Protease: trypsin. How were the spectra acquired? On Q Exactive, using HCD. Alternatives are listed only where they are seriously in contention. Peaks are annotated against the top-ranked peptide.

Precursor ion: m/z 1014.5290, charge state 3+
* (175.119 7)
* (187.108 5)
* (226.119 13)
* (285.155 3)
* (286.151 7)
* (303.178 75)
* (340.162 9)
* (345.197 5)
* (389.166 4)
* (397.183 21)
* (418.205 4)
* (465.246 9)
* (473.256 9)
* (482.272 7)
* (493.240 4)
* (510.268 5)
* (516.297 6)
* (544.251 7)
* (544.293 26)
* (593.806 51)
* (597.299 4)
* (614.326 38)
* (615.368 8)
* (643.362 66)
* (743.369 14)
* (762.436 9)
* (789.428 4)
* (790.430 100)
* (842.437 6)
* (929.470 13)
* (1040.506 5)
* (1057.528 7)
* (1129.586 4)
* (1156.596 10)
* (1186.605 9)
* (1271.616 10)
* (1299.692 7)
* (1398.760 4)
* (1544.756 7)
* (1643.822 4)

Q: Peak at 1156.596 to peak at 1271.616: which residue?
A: The observed gap, 115.020, agrees with the residue mass of aspartate (D), 115.027.

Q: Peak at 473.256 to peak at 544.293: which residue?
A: The gap amounts to 71.037; the matching residue is alanine (A) at residue mass 71.037.

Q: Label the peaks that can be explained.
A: 175.119 = y1, 187.108 = internal VS, 226.119 = internal PQ, 285.155 = internal NGL, 286.151 = y2-NH3, 303.178 = y2, 340.162 = internal PQN, 345.197 = b1, 389.166 = internal SSVD, 397.183 = internal PQNG, 418.205 = y3, 473.256 = b2, 510.268 = internal PQNGL, 516.297 = a3, 544.293 = b3, 597.299 = y5-NH3, 614.326 = y5, 615.368 = a4, 643.362 = b4, 743.369 = y6, 762.436 = a5, 790.430 = b5, 842.437 = y7, 929.470 = y8, 1040.506 = y9-NH3, 1057.528 = y9, 1129.586 = b8, 1156.596 = y10, 1186.605 = b9, 1271.616 = y11, 1299.692 = b10, 1398.760 = b11, 1544.756 = y14, 1643.822 = y15

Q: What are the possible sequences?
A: (tmt)-DQAVFPQNGLVVSSVDVQSVEPVDQR
Assignment confidence: firm

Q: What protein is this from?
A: Major vault protein (MVP, Q14764), residues 624 to 649.